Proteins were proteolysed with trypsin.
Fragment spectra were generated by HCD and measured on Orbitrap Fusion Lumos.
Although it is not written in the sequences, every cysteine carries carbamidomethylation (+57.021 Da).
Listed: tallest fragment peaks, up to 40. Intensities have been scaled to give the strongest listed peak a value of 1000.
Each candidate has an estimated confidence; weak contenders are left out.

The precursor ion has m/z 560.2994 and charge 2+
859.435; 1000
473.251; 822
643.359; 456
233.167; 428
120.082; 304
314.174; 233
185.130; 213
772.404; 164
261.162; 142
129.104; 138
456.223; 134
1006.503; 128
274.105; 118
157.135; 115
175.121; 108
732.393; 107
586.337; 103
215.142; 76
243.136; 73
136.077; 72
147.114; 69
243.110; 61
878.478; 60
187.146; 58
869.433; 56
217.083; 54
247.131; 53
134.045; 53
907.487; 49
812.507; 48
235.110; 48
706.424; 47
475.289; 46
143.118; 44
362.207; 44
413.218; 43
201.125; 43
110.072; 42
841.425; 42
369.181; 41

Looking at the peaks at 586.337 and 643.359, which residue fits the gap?
The match is glycine (G): gap 57.022, residue mass 57.021.

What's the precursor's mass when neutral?
(m/z − 1.00728) × 2 = 1118.584 Da.

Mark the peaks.
120.082 → immonium F
175.121 → y_1
217.083 → internal SE
233.167 → a_2
235.110 → internal FS
261.162 → b_2
274.105 → internal SEG
456.223 → y_4-NH3
473.251 → y_4
586.337 → y_5
643.359 → y_6
772.404 → y_7
841.425 → y_8-H2O
859.435 → y_8
1006.503 → y_9

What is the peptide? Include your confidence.
LFSEGIPSNR (99%)

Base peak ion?
It is y_8 at m/z 859.435: the last 8 residues (SEGIPSNR), charge 1+.

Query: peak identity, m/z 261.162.
m/z 261.162 = b_2; the first 2 residues (LF), charge 1+.

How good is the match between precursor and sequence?
The m/z calculates to 560.2933, so the error is +10.9 ppm.

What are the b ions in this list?
b2.